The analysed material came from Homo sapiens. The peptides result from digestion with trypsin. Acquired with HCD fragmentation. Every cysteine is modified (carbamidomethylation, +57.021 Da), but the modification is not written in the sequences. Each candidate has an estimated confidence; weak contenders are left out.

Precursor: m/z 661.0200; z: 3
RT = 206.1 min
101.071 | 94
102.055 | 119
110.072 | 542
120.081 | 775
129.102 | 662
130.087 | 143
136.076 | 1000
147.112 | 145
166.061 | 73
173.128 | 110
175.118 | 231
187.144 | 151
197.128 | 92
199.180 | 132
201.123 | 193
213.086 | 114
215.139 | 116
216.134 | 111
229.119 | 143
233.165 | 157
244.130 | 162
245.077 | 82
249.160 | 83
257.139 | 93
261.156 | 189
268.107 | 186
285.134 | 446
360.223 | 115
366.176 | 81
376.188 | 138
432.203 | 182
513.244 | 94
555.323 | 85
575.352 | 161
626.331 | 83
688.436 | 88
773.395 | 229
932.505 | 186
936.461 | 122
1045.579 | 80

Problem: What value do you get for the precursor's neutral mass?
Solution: Take the m/z, subtract 1.00728, multiply what remains by 3, and you get 1980.038 Da.

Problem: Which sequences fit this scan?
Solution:
1. FHFIDIYLDELSKVGGK - confident, 99%

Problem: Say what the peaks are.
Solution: {"147.112": "y1", "261.156": "y3", "360.223": "y4", "575.352": "y6", "688.436": "y7", "932.505": "y9", "1045.579": "y10", "285.134": "b2", "432.203": "b3", "773.395": "b6", "936.461": "b7", "129.102": "y1-H2O", "130.087": "y1-NH3", "244.130": "y3-NH3", "257.139": "a2", "173.128": "internal LS-CO", "201.123": "internal LS", "216.134": "internal SK", "229.119": "internal ID", "245.077": "internal DE", "376.188": "internal FID", "513.244": "internal HFID", "102.055": "E immonium", "110.072": "H immonium", "120.081": "F immonium", "136.076": "Y immonium"}

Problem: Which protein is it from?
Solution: Ribosomal RNA processing protein 1 homolog B (RRP1B, Q14684), residues 166 to 182.

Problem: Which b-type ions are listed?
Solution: b2, b3, b6 and b7.